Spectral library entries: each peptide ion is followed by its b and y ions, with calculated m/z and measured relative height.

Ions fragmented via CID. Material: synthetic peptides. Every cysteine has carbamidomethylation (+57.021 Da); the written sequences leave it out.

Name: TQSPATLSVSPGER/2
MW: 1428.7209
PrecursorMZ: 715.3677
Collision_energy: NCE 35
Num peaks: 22
230.114 160 b2
317.146 180 b3
361.183 10 y3
458.236 529 y4
485.235 40 b5
545.268 999 y5
557.299 320 y11 2+
586.283 50 b6
600.815 569 y12 2+
644.336 260 y6
664.844 60 y13 2+
699.367 200 b7
731.368 909 y7
786.399 70 b8
844.452 300 y8
885.468 280 b9
945.500 250 y9
972.500 180 b10
1016.537 50 y10
1113.590 889 y11
1200.622 589 y12
1255.616 20 b13

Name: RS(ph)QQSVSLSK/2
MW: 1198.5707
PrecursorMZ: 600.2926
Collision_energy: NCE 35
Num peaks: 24
234.145 519 y2
310.684 10 y6 2+
324.107 330 b2
334.132 50 b5 2+
347.229 210 y3
383.666 50 b6 2+
427.182 60 b7 2+
434.261 999 y4
438.743 20 y8 2+
452.165 20 b3
483.724 210 b8 2+
522.242 170 y9 2+
527.240 200 b9 2+
533.329 310 y5
580.224 420 b4
620.361 250 y6
667.256 80 b5
748.420 769 y7
766.324 170 b6
853.356 80 b7
876.479 330 y8
966.440 150 b8
1043.477 50 y9
1053.472 160 b9

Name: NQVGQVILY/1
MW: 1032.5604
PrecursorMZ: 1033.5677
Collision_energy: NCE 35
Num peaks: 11
342.177 43 b3
399.199 11 b4
507.318 11 y4
527.257 64 b5
626.326 376 b6
635.376 21 y5
692.398 43 y6
739.410 634 b7
791.466 107 y7
852.494 999 b8
919.525 21 y8

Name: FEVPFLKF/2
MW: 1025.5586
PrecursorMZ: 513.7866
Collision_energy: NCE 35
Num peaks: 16
166.086 50 y1
277.118 679 b2
277.670 70 y4 2+
294.181 110 y2
376.187 420 b3
407.265 30 y3
431.247 60 b7 2+
440.252 20 y7 2+
473.239 10 b4
554.334 10 y4
620.308 20 b5
651.386 999 y5
733.392 210 b6
750.455 519 y6
861.487 100 b7
879.497 30 y7

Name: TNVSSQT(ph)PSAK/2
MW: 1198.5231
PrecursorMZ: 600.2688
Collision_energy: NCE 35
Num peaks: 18
216.098 400 b2
218.150 20 y2
305.182 10 y3
315.166 310 b3
356.157 20 y6 2+
402.198 440 b4
443.189 30 y8 2+
489.230 50 b5
492.724 140 y9 2+
549.745 90 y10 2+
583.249 589 y5
617.289 60 b6
711.307 100 y6
798.339 370 y7
885.371 999 y8
982.388 20 b9
984.440 380 y9
1053.425 50 b10

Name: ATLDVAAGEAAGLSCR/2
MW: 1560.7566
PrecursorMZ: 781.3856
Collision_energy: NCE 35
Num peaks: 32
286.176 37 b3
335.150 222 y2
401.203 74 b4
422.182 481 y3
460.716 111 y9 2+
500.271 166 b5
531.753 37 y11 2+
535.266 222 y4
571.309 92 b6
581.288 37 y12 2+
592.287 814 y5
638.801 55 y13 2+
642.346 351 b7
663.324 389 y6
695.343 166 y14 2+
699.367 999 b8
734.361 389 y7
745.867 92 y15 2+
828.410 148 b9
863.404 185 y8
899.447 240 b10
920.425 666 y9
970.484 370 b11
991.463 389 y10
1027.505 111 b12
1062.500 407 y11
1140.589 333 b13
1161.568 185 y12
1227.622 240 b14
1276.595 92 y13
1387.652 166 b15
1389.679 19 y14

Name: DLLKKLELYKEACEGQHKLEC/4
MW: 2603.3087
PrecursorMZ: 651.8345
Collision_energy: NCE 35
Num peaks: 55
229.118 70 b2
272.134 10 y6 3+
291.141 10 y7 3+
308.091 20 y2
342.202 60 b3
343.668 130 y5 2+
356.242 10 b6 2+
421.175 30 y3
436.208 180 y7 2+
454.192 20 y11 3+
470.297 20 b4
477.305 10 b8 2+
482.285 30 b12 3+
496.891 100 y12 3+
500.729 20 y8 2+
535.629 20 b13 3+
549.270 140 y4
551.245 100 y13 3+
558.837 40 b9 2+
578.643 70 b14 3+
580.745 140 y9 2+
588.940 120 y14 3+
597.650 60 b15 3+
598.392 150 b5
616.263 170 y10 2+
640.336 60 b16 3+
669.648 80 y16 3+
680.785 270 y11 2+
686.329 330 y5
687.406 190 b11 2+
711.476 50 b6
712.347 320 y17 3+
722.924 240 b12 2+
728.721 170 b18 3+
744.832 160 y12 2+
755.045 739 y18 3+
766.416 160 b19 3+
802.939 100 b13 2+
809.430 999 b20 3+
814.388 30 y6
826.364 190 y13 2+
830.435 100 y20 3+
840.519 130 b7
867.461 260 b14 2+
871.409 60 y7
882.906 60 y14 2+
895.971 50 b15 2+
947.427 60 y15 2+
953.603 50 b8
960.001 80 b16 2+
1000.452 20 y8
1003.969 60 y16 2+
1028.530 70 b17 2+
1068.017 100 y17 2+
1116.666 70 b9

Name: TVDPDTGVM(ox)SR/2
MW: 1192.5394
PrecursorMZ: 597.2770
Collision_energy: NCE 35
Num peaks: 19
201.123 200 b2
262.151 20 y2
316.150 370 b3
409.186 80 y3
413.203 40 b4
439.705 430 y8 2+
497.219 999 y9 2+
508.255 30 y4
528.230 40 b5
546.753 20 y10 2+
565.276 220 y5
629.278 40 b6
666.324 90 y6
686.299 10 b7
781.351 40 y7
785.368 30 b8
878.404 809 y8
932.403 20 b9
993.431 799 y9

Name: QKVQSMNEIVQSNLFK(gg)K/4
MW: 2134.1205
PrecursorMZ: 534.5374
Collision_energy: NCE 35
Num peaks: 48
217.139 10 y4 3+
242.648 70 b4 2+
257.161 20 b2
268.663 50 y3 2+
284.164 20 y6 3+
286.164 10 b5 2+
325.205 60 y4 2+
351.684 60 b6 2+
356.229 70 b3
359.873 30 y8 3+
382.227 80 y5 2+
389.251 140 y2
397.568 50 y9 3+
408.705 60 b7 2+
425.743 210 y6 2+
440.582 40 y10 3+
473.227 999 b8 2+
478.596 160 y11 3+
484.288 180 b4
489.772 270 y7 2+
522.277 200 y12 3+
536.319 10 y3
539.306 70 y8 2+
551.287 60 y13 3+
571.320 90 b5
579.303 170 b10 2+
593.973 50 y14 3+
595.848 320 y9 2+
626.996 50 y15 3+
643.332 150 b11 2+
649.403 270 y4
660.370 260 y10 2+
663.679 80 b16 3+
669.695 130 y16 3+
686.848 190 b12 2+
702.360 50 b6
717.391 300 y11 2+
743.870 330 b13 2+
763.446 90 y5
782.911 40 y12 2+
800.412 60 b14 2+
816.403 10 b7
826.427 40 y13 2+
850.478 170 y6
873.946 20 b15 2+
939.991 10 y15 2+
945.446 40 b8
978.537 40 y7

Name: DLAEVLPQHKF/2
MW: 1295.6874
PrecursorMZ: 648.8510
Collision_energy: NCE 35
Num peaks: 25
229.118 200 b2
294.181 180 y2
300.155 280 b3
328.679 50 y5 2+
385.221 40 y6 2+
429.198 430 b4
431.240 280 y3
434.756 70 y7 2+
499.277 150 y8 2+
502.264 30 b9 2+
528.266 669 b5
534.795 579 y9 2+
559.299 40 y4
566.311 190 b10 2+
591.338 519 y10 2+
641.350 240 b6
656.352 999 y5
738.403 30 b7
769.436 969 y6
866.462 519 b8
868.504 599 y7
997.547 230 y8
1003.521 240 b9
1068.584 130 y9
1131.616 10 b10